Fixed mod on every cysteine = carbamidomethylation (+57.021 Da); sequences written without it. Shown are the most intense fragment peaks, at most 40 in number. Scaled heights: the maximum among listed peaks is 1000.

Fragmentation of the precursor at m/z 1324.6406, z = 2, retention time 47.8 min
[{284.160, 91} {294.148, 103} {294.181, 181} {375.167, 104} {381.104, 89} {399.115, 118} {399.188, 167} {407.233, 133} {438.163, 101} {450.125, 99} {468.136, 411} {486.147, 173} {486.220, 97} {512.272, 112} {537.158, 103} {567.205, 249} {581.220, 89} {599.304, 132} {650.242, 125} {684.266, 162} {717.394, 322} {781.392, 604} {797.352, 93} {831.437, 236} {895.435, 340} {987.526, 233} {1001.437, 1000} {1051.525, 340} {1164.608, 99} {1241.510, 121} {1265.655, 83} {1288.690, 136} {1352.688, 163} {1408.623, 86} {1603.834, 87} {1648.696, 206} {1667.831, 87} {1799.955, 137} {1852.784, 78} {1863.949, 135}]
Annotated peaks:
mz,ion
294.148,y2
407.233,y3
781.392,y6
895.435,y7
1051.525,y9
1164.608,y10
1265.655,y11
1352.688,y12
1667.831,y15
1863.949,y17
717.394,y6-CH4SO
831.437,y7-CH4SO
987.526,y9-CH4SO
1288.690,y12-CH4SO
1603.834,y15-CH4SO
1799.955,y17-CH4SO
581.220,b6-H2O
284.160,internal VSP
375.167,internal PNY
399.115,internal EN(-nh3)DG
399.188,internal PVSD
512.272,internal PVSDI
599.304,internal PVSDIS
Rank 1: IEN(-nh3)DGSVSPVSDISTLGVNPNYLM(ox)K [35%]; or anything else [65%]

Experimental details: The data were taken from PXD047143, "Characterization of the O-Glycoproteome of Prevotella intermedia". The sample was obtained from Prevotella intermedia ATCC 25611 = DSM 20706. Recorded for this sample: strain: ATCC 25611. Protein cleavage by trypsin. The mass spectrometer was Orbitrap Fusion Lumos.